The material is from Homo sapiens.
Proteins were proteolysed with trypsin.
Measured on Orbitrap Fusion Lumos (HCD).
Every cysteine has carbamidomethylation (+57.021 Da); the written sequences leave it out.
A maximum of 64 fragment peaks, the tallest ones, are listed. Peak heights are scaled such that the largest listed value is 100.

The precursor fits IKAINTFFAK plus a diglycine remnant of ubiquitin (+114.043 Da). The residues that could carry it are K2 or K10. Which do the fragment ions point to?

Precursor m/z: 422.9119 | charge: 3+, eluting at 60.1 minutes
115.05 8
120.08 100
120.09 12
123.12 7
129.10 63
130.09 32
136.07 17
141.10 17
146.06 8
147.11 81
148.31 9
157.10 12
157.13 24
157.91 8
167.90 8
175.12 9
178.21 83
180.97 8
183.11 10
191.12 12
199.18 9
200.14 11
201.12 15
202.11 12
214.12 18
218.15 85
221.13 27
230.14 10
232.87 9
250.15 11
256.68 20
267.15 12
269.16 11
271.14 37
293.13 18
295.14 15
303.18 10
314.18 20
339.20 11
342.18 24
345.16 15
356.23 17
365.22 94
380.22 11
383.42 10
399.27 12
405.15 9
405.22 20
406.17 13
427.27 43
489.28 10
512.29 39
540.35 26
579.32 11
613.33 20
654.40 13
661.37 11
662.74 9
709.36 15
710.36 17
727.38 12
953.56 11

Looking at y1 at 147.11, y2 at 218.15 and y3 at 365.22, the match is with K2, not with K10. Localized to K2: IK(gg)AINTFFAK.

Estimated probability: 99%
Peak identities: 120.08 (Imm-F), 365.22 (y3), 218.15 (y2), 147.11 (y1), 129.10 (y1-H2O), 427.27 (b3), 512.29 (y4), 130.09 (y1-NH3), 540.35 (b4), 613.33 (y5), 314.18 (internal-K(gg)A), 710.36 (y6-NH3), 356.23 (b2), 201.12 (y2-NH3), 295.14 (internal-FF), 709.36 (y6-H2O), 654.40 (b5), 727.38 (y6), 267.15 (internal-FF-CO), 399.27 (a3), 339.20 (b2-NH3), 200.14 (y2-H2O), 183.11 (y3++)